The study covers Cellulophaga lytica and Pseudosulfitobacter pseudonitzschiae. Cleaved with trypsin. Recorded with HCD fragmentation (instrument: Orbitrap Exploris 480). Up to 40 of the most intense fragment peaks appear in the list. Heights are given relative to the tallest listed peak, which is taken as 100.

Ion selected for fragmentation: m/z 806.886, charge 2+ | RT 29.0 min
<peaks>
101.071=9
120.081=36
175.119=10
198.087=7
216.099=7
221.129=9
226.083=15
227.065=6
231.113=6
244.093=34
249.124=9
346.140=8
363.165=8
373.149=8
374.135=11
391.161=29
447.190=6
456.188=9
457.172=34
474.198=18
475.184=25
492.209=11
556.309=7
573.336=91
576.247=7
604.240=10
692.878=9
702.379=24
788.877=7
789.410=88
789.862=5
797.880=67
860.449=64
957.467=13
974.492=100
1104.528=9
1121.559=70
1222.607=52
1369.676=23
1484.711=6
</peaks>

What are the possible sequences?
{"QDFTFNASEPSTLR": 0.99}

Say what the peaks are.
y1 175.119
y5 573.336
y6 702.379
y7 789.410
y8 860.449
y9 974.492
y10 1121.559
y11 1222.607
y12 1369.676
y13 1484.711
b2 244.093
b3 391.161
b4 492.209
y5-NH3 556.309
y9-NH3 957.467
y10-NH3 1104.528
b2-H2O 226.083
b2-NH3 227.065
b3-H2O 373.149
b3-NH3 374.135
b4-H2O 474.198
b4-NH3 475.184
a1 101.071
a2 216.099
a3 363.165
parent-H2O++ 797.880
internal FT-CO 221.129
internal FT-H2O 231.113
internal FT 249.124
immonium F 120.081

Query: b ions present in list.
b2, b3 and b4.

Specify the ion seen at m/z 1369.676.
At m/z 1369.676 the ion is y12, which denotes the last 12 residues (FTFNASEPSTLR), charge 1+.

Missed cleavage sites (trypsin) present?
No missed cleavages.

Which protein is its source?
Zinc-dependent metalloprotease (Celly_1656, F0RAS4, Cellulophaga lytica), residues 221 to 234.